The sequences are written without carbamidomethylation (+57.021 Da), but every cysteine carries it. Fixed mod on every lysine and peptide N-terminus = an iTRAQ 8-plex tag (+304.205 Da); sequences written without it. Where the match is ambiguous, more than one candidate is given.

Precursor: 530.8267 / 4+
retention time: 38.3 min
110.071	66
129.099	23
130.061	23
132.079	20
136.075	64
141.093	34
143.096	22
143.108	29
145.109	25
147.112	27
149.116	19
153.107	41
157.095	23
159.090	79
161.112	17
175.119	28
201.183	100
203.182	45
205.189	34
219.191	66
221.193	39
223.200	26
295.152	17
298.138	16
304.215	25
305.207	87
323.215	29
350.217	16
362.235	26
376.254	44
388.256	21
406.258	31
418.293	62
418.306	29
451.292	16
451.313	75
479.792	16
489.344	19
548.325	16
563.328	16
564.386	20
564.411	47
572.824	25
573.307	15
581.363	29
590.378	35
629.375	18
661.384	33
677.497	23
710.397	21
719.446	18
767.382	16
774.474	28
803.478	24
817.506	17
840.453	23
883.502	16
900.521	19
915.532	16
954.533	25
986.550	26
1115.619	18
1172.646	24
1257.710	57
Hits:
  LYEKDWILK 0.99
Elemental formula: C80[13C]21H162N21[15N]3O24; Calculated mass: 2119.2809 Da; Precursor mass error: -1.5 ppm; Backbone bonds with an ion: 7 of 8; Protein match: Pantetheinase (VNN1, A0ABI7XC02); Residues: 518-526; Precursor neutral mass: 2119.278 Da; Residues the ladder does not order: K4-D5
Ion assignments: imm. Y (136.075); imm. W (159.090); b1 (418.293); y1 (451.313); y2 (564.411); b2 (581.363); b5(2+) (629.375); y3 (677.497); b3 (710.397); b5 (1257.710)

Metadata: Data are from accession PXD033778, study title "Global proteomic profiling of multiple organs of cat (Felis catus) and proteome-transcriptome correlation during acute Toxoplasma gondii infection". Sample: Felis catus. Proteins were digested with trypsin. The instrument in this experiment was TripleTOF 5600.